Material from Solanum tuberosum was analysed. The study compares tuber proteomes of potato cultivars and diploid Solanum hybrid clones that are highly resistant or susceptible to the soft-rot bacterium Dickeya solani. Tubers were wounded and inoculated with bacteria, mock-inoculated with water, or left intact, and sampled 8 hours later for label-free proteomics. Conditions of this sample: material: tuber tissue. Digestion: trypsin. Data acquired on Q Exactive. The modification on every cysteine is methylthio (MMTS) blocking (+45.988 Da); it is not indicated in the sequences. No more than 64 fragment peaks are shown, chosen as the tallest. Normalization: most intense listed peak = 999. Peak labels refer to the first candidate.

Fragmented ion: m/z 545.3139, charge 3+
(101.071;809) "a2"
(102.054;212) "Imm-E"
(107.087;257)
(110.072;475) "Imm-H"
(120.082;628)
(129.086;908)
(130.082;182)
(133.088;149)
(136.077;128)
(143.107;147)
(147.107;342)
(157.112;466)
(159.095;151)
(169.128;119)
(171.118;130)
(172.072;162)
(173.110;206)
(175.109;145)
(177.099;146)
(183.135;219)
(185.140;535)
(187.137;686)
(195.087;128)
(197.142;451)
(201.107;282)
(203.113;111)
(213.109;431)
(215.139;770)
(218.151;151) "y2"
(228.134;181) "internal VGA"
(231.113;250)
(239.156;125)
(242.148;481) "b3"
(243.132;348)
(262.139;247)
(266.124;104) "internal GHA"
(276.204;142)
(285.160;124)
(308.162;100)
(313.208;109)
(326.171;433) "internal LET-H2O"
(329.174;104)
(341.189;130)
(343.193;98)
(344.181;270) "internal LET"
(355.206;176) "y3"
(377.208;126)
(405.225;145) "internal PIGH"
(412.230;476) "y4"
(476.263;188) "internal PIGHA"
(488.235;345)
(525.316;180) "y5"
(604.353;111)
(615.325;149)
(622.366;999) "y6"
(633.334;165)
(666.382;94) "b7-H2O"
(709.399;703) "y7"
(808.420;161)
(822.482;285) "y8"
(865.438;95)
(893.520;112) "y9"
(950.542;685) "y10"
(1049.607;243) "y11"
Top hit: GALETLVGALSPIGHAK, 99%
PTMs: none | Formula: C73H124N20O22 | Error: -0.0 ppm | Bond coverage: 11 of 16 | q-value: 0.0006 | Protein match: Golgin candidate 6 (KY290_034841, A0ABQ7U666)